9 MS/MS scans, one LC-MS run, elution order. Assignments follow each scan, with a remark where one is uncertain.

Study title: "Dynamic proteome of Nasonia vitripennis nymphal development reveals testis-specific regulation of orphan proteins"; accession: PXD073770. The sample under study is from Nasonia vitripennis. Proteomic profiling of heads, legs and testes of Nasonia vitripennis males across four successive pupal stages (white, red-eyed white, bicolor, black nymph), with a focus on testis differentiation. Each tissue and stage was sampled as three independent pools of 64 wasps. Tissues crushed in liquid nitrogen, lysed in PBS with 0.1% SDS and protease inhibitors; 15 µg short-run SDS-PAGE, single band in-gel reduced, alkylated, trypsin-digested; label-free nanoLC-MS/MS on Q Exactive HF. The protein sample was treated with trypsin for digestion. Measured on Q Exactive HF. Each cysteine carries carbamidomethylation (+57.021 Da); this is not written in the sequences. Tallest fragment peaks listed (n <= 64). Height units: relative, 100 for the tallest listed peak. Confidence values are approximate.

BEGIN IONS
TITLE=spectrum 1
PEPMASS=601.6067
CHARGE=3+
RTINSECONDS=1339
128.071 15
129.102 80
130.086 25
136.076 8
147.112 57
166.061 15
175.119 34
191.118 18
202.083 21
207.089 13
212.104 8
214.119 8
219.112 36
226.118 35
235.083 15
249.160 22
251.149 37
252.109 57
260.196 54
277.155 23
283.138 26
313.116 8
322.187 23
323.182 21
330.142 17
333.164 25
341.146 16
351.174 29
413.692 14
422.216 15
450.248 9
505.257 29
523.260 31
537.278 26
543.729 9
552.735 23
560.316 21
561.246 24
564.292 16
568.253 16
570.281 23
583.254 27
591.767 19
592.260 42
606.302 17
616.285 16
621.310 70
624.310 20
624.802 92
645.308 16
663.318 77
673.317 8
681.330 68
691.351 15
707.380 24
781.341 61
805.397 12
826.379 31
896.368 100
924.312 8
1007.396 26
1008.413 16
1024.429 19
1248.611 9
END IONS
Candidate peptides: {"IHTGGASGPQDCGNQFR selected as M+1": "high"}
Backbone bonds with an ion: 12 of 16
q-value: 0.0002
Protein: Heat shock protein 70 (A0A7M7G248)
Organism: Nasonia vitripennis
Fragment assignments: y1 at 175.119; y2 at 322.187; y3 at 450.248; y4 at 564.292; y5 at 621.310; y6 at 781.341; y7 at 896.368; y8 at 1024.429; y9^2 at 561.246; b2 at 251.149; b6 at 537.278; b7 at 624.310; b8 at 681.330; y8-NH3 at 1007.396; y9-NH3^2 at 552.735; b7-H2O at 606.302; b8-H2O at 663.318; internal-GPQ at 283.138; internal-PQD at 341.146

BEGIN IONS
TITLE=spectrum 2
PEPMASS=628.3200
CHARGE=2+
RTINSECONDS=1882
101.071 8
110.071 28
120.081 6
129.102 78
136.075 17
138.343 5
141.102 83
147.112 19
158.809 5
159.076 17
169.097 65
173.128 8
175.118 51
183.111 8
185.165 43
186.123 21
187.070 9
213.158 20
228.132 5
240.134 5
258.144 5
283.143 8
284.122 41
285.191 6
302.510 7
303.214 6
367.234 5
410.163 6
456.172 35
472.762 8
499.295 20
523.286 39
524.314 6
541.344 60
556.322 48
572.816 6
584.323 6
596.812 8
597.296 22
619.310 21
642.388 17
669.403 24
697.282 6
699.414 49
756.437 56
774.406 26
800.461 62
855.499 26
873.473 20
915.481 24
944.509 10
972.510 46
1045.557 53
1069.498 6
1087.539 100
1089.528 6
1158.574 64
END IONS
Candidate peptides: {"PADGDTGTPGLVR": "high"}
Backbone bonds with an ion: 9 of 12
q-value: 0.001
Fragment assignments: y1 at 175.118; y5 at 541.344; y6 at 642.388; y7 at 699.414; y8 at 800.461; y9 at 915.481; y10 at 972.510; y11 at 1087.539; y12 at 1158.574; b2 at 169.097; b3 at 284.122; b5 at 456.172; y5-NH3 at 524.314; b8-H2O at 697.282; a2 at 141.102; p-H2O^2 at 619.310; internal-TG at 159.076; internal-LV-CO at 185.165; internal-AD at 187.070; internal-LV at 213.158; internal-PGLV at 367.234

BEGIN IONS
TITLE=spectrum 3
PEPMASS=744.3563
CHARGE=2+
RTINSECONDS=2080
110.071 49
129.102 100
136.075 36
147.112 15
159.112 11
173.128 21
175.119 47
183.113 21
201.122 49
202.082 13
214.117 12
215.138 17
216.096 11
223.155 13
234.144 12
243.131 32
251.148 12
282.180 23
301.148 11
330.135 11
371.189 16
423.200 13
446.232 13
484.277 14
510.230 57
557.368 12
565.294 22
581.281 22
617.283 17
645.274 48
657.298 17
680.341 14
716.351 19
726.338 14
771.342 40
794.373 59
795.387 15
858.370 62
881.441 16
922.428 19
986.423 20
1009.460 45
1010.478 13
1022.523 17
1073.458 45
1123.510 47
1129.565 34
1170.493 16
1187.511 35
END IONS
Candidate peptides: {"LSVNSQSNFSTM(ox)R selected as M+1": "high"}
Backbone bonds with an ion: 10 of 12
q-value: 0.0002
Protein: RING-type E3 ubiquitin transferase (100123630, A0A7M7IXW0)
Organism: Nasonia vitripennis
Fragment assignments: y1 at 175.119; y3 at 423.200; y4 at 510.230; y5 at 657.298; y6 at 771.342; y7 at 858.370; y8 at 986.423; y9 at 1073.458; y10 at 1187.511; b2 at 201.122; b7 at 716.351; y4-CH4SO at 446.232; y7-CH4SO at 794.373; y8-CH4SO at 922.428; y9-CH4SO at 1009.460; y10-CH4SO at 1123.510; y10-NH3 at 1170.493; b2-H2O at 183.113; b3-H2O at 282.180; a2 at 173.128; internal-SVN at 301.148

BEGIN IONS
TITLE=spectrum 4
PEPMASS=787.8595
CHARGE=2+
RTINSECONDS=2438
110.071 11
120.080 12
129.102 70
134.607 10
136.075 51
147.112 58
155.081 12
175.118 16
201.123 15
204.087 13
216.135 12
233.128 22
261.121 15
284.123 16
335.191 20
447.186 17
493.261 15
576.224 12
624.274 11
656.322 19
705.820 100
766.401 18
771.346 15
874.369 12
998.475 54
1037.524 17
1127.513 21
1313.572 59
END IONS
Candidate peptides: {"YPGEEGGIDYSASTK selected as M+1": "high"}
Backbone bonds with an ion: 9 of 14
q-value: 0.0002
Fragment assignments: y1 at 147.112; y3 at 335.191; y5 at 493.261; y6 at 656.322; y7 at 771.346; y10 at 998.475; y11 at 1127.513; y13 at 1313.572; y14^2 at 705.820; b2 at 261.121; b4 at 447.186; b5 at 576.224; y1-H2O at 129.102; a2 at 233.128; internal-PG at 155.081; internal-PGE at 284.123; imm(Y) at 136.075

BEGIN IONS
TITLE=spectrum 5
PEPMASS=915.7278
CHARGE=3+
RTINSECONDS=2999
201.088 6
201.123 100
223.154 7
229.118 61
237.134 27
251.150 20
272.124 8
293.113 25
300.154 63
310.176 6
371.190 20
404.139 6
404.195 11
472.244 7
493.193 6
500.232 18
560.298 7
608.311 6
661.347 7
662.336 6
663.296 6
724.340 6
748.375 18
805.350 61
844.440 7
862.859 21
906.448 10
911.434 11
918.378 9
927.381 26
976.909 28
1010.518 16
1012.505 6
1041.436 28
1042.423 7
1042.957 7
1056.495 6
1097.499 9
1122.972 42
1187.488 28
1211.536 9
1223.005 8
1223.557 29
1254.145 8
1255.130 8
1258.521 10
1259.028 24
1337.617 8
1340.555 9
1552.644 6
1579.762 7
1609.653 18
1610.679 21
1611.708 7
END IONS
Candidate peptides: {"DIAAEYEVEDGPDENGEYSTRPCK selected as M+1": "high"}
Backbone bonds with an ion: 17 of 23
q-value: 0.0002
Protein: Cytochrome c domain-containing protein (A0A7M6UCE9)
Organism: Nasonia vitripennis
Fragment assignments: y3 at 404.195; y4 at 560.298; y5 at 661.347; y6 at 748.375; y7 at 911.434; y9 at 1097.499; y10 at 1211.536; y13 at 1552.644; y14^2 at 805.350; y15^2 at 862.859; y16^2 at 927.381; y17^2 at 976.909; y18^2 at 1041.436; y19^2 at 1122.972; y20^2 at 1187.488; y21^2 at 1223.005; y22^2 at 1258.521; b2 at 229.118; b3 at 300.154; b4 at 371.190; b5 at 500.232; b6 at 663.296; y16-H2O^2 at 918.378; a2 at 201.123; internal-AE at 201.088; internal-AAE at 272.124; internal-EY at 293.113; internal-AEYE at 493.193; y22^2+i at 1259.028

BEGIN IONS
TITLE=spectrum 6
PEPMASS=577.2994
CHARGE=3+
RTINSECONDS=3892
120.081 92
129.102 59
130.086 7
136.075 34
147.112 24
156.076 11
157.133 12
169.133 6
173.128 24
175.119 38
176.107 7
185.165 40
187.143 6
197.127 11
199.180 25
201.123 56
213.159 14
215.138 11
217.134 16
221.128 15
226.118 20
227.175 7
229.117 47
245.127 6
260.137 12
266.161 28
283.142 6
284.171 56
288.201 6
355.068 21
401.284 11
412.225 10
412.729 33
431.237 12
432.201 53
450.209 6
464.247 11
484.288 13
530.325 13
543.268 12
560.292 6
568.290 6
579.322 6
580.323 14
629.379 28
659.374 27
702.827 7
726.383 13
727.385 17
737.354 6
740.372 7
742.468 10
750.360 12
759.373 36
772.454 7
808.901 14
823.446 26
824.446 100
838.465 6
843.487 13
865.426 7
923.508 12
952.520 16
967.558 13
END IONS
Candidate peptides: {"FTM(ox)NDKTTLEELLR selected as M+3": "medium"}
Fragment assignments: y1 at 175.119; y2 at 288.201; y3 at 401.284; y4 at 530.325; y5 at 659.374; y6 at 772.454; a2 at 221.128; imm(F) at 120.081

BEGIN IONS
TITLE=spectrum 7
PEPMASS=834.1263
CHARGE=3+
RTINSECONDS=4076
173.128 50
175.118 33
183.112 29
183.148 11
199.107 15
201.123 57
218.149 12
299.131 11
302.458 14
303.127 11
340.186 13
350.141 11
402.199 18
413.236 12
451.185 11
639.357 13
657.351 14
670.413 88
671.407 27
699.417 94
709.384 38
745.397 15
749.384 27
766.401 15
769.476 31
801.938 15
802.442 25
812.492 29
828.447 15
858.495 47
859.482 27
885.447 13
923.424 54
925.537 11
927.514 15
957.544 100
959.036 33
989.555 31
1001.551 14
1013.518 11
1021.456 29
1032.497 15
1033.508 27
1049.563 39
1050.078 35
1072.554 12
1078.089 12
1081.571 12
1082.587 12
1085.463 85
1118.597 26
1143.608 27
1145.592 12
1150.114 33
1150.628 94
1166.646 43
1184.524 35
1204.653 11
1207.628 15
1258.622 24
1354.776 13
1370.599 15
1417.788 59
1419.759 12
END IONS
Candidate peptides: {"VTSGGPSPTLGKPIAM(ox)GYVPLELAK selected as M+1": "high"}
Backbone bonds with an ion: 12 of 24
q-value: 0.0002
Protein: Aminomethyltransferase (A0A7M7G630)
Organism: Nasonia vitripennis
Fragment assignments: y2 at 218.149; y6 at 670.413; y7 at 769.476; y9 at 989.555; y11 at 1207.628; y13 at 1417.788; y13^2 at 709.384; y15^2 at 801.938; y16^2 at 858.495; y18^2 at 957.544; y20^2 at 1049.563; y21^2 at 1078.089; y23^2 at 1150.114; b2 at 201.123; b5 at 402.199; b12 at 1082.587; y10-H2O at 1118.597; y18-CH4SO^2 at 925.537; b2-H2O at 183.112; a2 at 173.128; internal-SGGP at 299.131; internal-TSGG at 303.127; internal-PLE at 340.186; y15^2+i at 802.442

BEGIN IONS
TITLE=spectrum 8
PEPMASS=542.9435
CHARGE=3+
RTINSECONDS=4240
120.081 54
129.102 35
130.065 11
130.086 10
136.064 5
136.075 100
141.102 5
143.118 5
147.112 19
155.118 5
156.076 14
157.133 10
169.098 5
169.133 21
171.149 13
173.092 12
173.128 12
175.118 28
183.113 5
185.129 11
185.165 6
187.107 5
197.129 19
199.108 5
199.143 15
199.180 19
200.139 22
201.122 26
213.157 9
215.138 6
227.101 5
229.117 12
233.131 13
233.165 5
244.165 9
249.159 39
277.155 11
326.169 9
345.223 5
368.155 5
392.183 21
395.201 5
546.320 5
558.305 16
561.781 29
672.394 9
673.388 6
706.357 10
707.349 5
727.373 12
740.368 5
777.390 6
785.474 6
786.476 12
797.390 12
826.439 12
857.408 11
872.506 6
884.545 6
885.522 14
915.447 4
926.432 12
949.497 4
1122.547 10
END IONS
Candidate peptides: {"YLDIPVEGPFKPDH": "high"}
Backbone bonds with an ion: 8 of 13
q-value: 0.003
Protein: Adenosylhomocysteinase (A0A7M6UV94)
Organism: Nasonia vitripennis
Fragment assignments: y1 at 156.076; y3 at 368.155; y6 at 740.368; y7 at 797.390; y8 at 926.432; y10 at 1122.547; y10^2 at 561.781; b2 at 277.155; b3 at 392.183; b13-H2O^2 at 727.373; a2 at 249.159; internal-DIP at 326.169; imm(F) at 120.081; imm(Y) at 136.075

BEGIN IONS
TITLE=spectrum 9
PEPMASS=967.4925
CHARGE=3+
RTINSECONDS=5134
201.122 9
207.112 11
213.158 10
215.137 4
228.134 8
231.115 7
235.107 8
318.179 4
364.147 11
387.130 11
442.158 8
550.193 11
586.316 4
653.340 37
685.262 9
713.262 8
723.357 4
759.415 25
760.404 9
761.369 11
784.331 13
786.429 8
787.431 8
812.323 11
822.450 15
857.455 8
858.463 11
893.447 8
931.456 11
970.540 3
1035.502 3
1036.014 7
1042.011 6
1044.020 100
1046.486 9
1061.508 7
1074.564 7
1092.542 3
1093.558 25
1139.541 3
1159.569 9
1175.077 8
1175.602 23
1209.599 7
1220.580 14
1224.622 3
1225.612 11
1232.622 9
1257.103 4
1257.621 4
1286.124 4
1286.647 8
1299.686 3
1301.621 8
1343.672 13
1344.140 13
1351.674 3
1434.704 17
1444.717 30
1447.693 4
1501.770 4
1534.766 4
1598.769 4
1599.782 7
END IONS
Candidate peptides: {"VIDGGFSTQLVTHVGEVIDGDPLWTSR selected as M+2": "fairly high", "VIDGGFSTQ(deam)LVTHVGEVIDGDPLWTSR selected as M+1": "very low"}
The 1 Da shift has two readings: isotope or deamidation.
Backbone bonds with an ion: 9 of 26
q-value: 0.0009
Protein: Hcy-binding domain-containing protein (A0A7M7G745)
Organism: Nasonia vitripennis
Fragment assignments (first sequence): y6 at 759.415; y8 at 931.456; y9 at 1046.486; y10 at 1159.569; y13 at 1444.717; y23^2 at 1257.621; y24^2 at 1286.124; y25^2 at 1343.672; b2 at 213.158; b23^2 at 1175.602; b21-H2O^2 at 1061.508